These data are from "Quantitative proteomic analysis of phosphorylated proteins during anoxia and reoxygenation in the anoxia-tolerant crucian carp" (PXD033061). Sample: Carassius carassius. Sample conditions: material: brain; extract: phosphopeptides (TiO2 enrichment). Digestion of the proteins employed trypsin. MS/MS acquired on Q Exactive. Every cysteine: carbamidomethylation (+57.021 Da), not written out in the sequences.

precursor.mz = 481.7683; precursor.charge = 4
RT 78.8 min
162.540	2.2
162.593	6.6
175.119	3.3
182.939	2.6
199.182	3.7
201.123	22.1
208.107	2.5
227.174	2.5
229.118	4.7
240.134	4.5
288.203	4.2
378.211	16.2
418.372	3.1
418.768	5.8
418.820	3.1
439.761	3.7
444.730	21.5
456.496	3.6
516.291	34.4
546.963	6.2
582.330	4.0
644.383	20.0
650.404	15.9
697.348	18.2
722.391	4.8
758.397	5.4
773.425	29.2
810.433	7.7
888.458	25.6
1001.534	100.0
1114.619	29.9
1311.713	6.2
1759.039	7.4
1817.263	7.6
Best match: DLKPENLLLDEKNNIR (99%)
Mods: none | Molecular formula: C83H142N24O28 | Neutral mass: 1923.044 Da | Order not fixed by the main ion series: D1-L2, K3-N6
Assigned peaks:
175.12,y1
288.20,y2
516.29,y4
644.38,y5
773.43,y6
888.46,y7
444.73,y7(2+)
1001.53,y8
1114.62,y9
229.12,b2
697.35,b6
810.43,b7
378.21,y6-H2O(2+)
201.12,a2
199.18,internal LL-CO
227.17,internal LL